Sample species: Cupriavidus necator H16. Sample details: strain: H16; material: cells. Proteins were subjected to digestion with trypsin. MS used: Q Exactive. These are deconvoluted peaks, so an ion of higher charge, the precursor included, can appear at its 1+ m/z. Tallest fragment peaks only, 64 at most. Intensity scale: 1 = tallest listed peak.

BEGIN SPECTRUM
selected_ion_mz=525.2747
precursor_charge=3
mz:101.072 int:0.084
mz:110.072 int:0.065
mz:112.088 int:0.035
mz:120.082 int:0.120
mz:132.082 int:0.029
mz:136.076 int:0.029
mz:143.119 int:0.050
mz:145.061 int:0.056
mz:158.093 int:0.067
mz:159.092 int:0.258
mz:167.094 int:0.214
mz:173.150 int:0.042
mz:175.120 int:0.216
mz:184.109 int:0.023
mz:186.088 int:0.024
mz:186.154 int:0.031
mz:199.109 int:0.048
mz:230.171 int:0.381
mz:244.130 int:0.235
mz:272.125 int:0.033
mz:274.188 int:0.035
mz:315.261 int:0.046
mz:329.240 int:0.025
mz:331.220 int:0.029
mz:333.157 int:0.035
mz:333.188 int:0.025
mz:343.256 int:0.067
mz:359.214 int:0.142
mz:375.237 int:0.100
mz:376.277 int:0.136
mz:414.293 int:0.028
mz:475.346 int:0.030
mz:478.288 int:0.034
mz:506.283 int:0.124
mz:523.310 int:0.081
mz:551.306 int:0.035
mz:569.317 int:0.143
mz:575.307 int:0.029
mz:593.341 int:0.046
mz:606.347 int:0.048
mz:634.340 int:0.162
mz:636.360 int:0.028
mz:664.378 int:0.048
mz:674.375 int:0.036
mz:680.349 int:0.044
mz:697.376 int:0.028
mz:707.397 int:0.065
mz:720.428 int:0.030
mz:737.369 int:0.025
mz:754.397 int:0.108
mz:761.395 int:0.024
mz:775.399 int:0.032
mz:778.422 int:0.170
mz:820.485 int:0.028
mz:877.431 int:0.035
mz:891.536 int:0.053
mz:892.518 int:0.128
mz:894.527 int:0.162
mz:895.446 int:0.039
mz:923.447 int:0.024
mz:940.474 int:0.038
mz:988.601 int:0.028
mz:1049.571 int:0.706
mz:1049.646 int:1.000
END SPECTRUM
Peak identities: 175.120 [y1 +R], 274.188 [y2 +V], 375.237 [y3 +T], 569.317 [y4 +H[Carbamidomethyl]], 697.376 [y5 +Q], 754.397 [y6 +G], 940.474 [y7 +W], 359.214 [b1 +[TMT6plex]-E], 506.283 [b2 +F], 634.340 [b3 +Q], 158.093 [y1-NH3], 551.306 [y4-H2O], 680.349 [y5-NH3], 737.369 [y6-NH3], 923.447 [y7-NH3], 331.220 [a1], 478.288 [a2], 606.347 [a3], 101.072 [Imm-Q], 110.072 [Imm-H], 112.088 [Imm-R-NH3], 120.082 [Imm-F], 159.092 [Imm-W], 230.171 [cleaved tag]
Best candidate: [TMT6plex]-EFQWGQH[Carbamidomethyl]TVR, probability 90%
Precursor error: +1.4 ppm; Explained intensity: 37%; Bond coverage: 9 of 9; Source protein: Polyribonucleotide nucleotidyltransferase (pnp, Q0KCT4); Residues whose order the peaks leave open: none